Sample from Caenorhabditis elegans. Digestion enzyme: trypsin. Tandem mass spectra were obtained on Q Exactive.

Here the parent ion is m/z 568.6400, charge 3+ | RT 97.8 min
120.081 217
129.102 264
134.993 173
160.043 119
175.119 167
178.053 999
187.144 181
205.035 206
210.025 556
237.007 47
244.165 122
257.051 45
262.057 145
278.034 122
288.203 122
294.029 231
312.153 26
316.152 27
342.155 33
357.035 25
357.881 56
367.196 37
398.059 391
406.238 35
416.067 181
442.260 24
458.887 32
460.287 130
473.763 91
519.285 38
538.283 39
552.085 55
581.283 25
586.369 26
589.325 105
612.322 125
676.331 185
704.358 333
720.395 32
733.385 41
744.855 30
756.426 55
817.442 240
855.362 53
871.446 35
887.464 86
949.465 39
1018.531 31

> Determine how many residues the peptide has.
15 residues.

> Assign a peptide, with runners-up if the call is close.
LKAEINSMLDETALR - very high

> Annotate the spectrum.
y1	175.119
y2	288.203
y4	460.287
y5	589.325
y6	704.358
b7	756.426
y7	817.442
b8	887.464

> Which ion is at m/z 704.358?
m/z 704.358 is labelled y6, which refers to the last 6 residues (DETALR), charge 1+.